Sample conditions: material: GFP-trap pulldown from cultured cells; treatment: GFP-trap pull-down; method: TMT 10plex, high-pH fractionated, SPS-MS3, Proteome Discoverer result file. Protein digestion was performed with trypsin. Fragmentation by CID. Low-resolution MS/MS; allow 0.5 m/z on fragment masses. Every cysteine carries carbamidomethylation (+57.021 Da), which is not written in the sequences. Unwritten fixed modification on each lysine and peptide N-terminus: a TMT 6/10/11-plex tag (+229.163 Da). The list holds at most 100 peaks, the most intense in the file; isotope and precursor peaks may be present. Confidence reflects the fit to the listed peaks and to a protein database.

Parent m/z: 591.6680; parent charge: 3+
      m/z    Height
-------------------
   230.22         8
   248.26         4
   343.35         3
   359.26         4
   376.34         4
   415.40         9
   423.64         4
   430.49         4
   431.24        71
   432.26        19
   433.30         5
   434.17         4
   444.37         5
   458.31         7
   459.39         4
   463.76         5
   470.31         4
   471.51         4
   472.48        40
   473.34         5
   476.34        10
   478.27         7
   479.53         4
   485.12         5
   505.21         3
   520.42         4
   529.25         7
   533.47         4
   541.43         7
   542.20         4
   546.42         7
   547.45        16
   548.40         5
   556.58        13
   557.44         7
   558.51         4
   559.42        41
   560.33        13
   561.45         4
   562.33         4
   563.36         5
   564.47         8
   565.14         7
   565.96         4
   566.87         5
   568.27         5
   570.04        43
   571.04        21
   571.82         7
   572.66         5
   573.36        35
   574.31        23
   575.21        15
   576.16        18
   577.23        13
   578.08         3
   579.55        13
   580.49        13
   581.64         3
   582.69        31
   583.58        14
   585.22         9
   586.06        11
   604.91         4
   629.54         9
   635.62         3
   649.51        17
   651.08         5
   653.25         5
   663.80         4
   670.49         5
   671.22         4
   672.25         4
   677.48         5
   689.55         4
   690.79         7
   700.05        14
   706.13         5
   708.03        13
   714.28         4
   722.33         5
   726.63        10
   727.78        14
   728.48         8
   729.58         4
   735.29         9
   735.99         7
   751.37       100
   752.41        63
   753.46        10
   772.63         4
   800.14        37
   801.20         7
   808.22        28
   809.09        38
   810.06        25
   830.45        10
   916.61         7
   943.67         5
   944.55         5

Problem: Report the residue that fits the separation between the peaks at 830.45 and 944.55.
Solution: Taking the difference yields 114.10, in agreement with asparagine (N), residue mass 114.04.

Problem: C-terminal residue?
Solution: The residue is arginine (R).

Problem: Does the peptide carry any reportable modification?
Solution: Modifications to report: none.

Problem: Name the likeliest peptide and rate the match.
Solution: ELKNPQETAER
Confidence in the match: firm

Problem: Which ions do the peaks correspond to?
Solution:
ion	m/z
b1	359.26
y4	476.34
b6^2	585.22
precursor-H2O^3	586.06
b7^2	649.51
b8^2	700.05
y10^2	708.03
b9-H2O^2	726.63
b9^2	735.29
b10^2	800.14
y7	830.45
b4	943.67
y8	944.55

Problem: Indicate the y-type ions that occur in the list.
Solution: y4, y7, y8 and y10.